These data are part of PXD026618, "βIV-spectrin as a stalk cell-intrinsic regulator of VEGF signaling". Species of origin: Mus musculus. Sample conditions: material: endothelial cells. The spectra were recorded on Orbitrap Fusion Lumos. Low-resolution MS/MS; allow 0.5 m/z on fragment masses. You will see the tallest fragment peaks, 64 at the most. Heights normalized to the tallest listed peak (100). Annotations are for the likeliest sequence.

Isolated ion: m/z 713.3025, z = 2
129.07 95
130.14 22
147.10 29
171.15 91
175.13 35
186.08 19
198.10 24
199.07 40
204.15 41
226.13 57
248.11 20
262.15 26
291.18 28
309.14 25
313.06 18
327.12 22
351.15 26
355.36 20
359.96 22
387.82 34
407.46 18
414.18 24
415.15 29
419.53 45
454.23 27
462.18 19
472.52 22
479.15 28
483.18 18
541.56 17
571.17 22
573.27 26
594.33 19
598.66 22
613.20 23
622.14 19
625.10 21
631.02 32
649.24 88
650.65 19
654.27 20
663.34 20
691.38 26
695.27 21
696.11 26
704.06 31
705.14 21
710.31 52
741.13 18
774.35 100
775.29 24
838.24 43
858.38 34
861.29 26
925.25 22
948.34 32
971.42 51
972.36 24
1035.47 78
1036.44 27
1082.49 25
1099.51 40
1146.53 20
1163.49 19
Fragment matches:
147.10  y1
204.15  y2
351.15  y3
479.15  y4
594.33  y5
741.13  y6
838.24  y7
419.53  y7 2+
925.25  y8
1099.51  y10
199.07  b2
327.12  b3
414.18  b4
129.07  y1-H2O
186.08  y2-H2O
462.18  y4-NH3
309.14  b3-H2O
483.18  b5-H2O
571.17  b6-NH3
171.15  a2
704.06  p-H2O 2+
Assignment: TPQSSSPM[Oxidation]DQM[Oxidation]GK (near certain)
Modified residues: oxidation on M8 and oxidation on M11 | Precursor mass error: -0.5 ppm | Precursor neutral mass: 1424.590 Da | Residues whose order the peaks leave open: T1-P2